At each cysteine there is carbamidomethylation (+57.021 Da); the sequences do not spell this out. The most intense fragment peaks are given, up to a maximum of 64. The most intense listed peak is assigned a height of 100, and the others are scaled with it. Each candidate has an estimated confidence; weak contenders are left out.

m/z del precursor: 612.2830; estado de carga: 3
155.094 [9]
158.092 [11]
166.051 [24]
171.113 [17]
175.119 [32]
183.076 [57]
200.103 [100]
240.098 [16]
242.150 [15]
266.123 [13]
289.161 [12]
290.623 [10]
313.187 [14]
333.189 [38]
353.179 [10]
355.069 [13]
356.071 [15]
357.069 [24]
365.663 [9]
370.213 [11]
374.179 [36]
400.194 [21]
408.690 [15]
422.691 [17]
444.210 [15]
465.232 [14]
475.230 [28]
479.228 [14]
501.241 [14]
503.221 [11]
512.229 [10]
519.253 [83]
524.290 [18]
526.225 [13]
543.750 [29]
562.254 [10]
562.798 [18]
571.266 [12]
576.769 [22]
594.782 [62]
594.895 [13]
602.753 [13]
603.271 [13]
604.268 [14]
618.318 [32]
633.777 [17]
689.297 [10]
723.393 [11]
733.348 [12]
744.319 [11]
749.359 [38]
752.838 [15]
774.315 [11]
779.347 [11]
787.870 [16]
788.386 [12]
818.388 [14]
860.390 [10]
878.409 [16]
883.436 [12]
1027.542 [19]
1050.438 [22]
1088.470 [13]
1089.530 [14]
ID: unknown
Observed mass: 1833.827 Da

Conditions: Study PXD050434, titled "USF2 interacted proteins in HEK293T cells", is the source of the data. The analysed material came from Homo sapiens. The sample: strain: HEK293T; material: cells; genotype: overexpression of GFP-USF2; treatment: GFP-Trap pull-down (bait GFP-USF2); extract: GFP-Trap eluate. Digestion protease: trypsin. How were the spectra acquired? On Orbitrap Exploris 240, using HCD.